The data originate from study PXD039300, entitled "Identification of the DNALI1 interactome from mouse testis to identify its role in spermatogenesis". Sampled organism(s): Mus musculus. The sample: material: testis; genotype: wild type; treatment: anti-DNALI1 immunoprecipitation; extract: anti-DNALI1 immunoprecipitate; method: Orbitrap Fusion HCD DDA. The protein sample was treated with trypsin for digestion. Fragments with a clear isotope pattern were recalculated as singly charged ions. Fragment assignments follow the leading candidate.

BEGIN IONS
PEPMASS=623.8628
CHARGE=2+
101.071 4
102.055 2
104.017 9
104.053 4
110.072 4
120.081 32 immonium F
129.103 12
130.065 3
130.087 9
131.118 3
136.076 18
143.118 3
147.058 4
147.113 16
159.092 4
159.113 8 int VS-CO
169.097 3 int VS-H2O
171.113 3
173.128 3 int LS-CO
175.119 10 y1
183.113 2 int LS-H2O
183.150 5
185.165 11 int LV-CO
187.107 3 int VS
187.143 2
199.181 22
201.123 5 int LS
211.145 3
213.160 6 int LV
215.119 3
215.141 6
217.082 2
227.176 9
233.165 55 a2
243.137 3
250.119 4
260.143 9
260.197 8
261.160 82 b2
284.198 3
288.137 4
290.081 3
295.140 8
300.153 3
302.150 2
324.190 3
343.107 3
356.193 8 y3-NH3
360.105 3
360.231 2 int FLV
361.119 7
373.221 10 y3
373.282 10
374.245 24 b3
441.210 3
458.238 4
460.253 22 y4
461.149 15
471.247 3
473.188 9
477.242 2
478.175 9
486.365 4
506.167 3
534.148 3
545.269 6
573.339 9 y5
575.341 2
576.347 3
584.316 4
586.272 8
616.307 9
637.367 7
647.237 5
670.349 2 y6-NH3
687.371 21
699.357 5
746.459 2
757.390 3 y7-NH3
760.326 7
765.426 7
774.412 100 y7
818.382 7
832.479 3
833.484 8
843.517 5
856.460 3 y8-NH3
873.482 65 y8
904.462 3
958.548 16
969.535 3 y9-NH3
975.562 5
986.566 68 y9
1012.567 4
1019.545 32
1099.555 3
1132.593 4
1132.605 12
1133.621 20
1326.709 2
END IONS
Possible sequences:
1. IFLVSNLSPTR, probability 0.99
Mods: none
Elemental formula: C57H95N15O16
Monoisotopic mass: 1245.7081 Da
Backbone bonds with an ion: 7 of 10
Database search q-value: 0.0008
Protein: Interferon-inducible GTPase 5 (Irgc, Q8C262)
Protein positions: 211-221
Protein's organism: Mus musculus